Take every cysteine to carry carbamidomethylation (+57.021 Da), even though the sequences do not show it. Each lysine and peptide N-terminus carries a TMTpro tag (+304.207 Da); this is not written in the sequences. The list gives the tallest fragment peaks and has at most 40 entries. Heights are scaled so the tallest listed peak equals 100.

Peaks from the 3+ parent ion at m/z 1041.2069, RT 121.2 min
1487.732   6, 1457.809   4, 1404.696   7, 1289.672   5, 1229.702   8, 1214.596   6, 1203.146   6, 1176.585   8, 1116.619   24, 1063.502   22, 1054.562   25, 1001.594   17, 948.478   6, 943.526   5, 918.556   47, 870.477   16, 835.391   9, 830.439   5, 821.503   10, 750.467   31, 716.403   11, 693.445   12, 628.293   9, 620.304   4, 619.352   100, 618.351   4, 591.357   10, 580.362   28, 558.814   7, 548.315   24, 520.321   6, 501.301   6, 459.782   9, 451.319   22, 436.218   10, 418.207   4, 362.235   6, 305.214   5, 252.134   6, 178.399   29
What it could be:
#1 GWAPPGPSPSSGALDLLDT[+79.9663]PAGLEK, probability 99%
Elemental formula: C125[13C]14H220N29[15N]4O45P; Theoretical neutral mass: 3120.6030 Da; Precursor mass error: -1.3 ppm; Matched intensity: 79%; Bond coverage: 13 of 24; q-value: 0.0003; Source protein: Zinc finger MYM-type protein 3 (ZMYM3, Q14202); Location: 44-68; Organism: Homo sapiens; Residues whose order the peaks leave open: P5-G6, P7-S8, P9-L17, D18-T19
Matched peaks: 451.32 is y1, 580.36 is y2, 693.45 is y3, 750.47 is y4, 821.50 is y5, 918.56 is y6, 459.78 is y6^2, 1214.60 is y8, 362.24 is b1, 548.32 is b2, 619.35 is b3, 716.40 is b4, 870.48 is b6, 1054.56 is b8, 1001.59 is y7-H3PO4, 501.30 is y7-H3PO4^2, 1116.62 is y8-H3PO4, 558.81 is y8-H3PO4^2, 1229.70 is y9-H3PO4, 1457.81 is y11-H3PO4, 1203.15 is y22-H3PO4^2, 520.32 is a2, 591.36 is a3, 252.13 is int(PPG), 436.22 is int(PPGPS), 305.21 is cleaved tag

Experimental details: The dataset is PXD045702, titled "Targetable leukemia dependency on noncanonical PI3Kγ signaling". Species of origin: Homo sapiens. Sample details: extract: phosphopeptide enrichment (Fe-NTA). The proteins were cleaved with trypsin. MS2 spectra: HCD, acquired on Orbitrap Fusion Lumos.